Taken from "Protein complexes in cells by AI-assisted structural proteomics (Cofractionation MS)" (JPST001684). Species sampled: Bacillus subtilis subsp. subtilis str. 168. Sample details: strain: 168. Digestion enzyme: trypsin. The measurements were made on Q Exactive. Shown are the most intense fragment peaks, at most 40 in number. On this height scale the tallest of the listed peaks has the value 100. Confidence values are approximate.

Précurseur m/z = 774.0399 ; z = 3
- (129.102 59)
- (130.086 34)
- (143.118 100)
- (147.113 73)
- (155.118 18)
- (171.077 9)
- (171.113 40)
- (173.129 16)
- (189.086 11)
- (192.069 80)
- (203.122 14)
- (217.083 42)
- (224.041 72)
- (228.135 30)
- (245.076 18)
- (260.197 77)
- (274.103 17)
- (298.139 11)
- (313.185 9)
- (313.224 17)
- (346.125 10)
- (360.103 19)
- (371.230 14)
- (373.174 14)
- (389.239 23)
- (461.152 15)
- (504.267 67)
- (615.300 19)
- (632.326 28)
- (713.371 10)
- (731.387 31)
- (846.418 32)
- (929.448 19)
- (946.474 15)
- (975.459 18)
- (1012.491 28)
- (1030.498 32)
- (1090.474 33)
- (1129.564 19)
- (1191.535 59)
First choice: GLGIEKDDTTVTDEDVQN[+0.9840]ELK
Estimated confidence: almost certain
PTMs: deamidation on N18 | Calculated monoisotopic mass: 2319.0965 Da | Intensity explained: 78% | Cleavages seen: 15 of 20 | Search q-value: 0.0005 | From protein: Trigger factor (tig, P80698) | Protein's organism: Bacillus subtilis | Order not fixed by the main ion series: G1-L2, I4-D7, D8-T9
Annotation: [(129.102, "y1-H2O"), (130.086, "y1-NH3"), (143.118, "a2"), (147.113, "y1"), (171.113, "b2"), (189.086, "internal DT-CO"), (217.083, "internal DT"), (228.135, "b3"), (245.076, "internal DE"), (260.197, "y2"), (346.125, "internal TDE"), (360.103, "internal DED"), (371.230, "y3-H2O"), (373.174, "internal EKD"), (389.239, "y3"), (461.152, "internal TDED"), (504.267, "y4"), (615.300, "y5-NH3"), (632.326, "y5"), (713.371, "b7"), (731.387, "y6"), (846.418, "y7"), (929.448, "b9"), (975.459, "y8"), (1012.491, "b10-H2O"), (1030.498, "b10"), (1090.474, "y9"), (1129.564, "b11"), (1191.535, "y10")]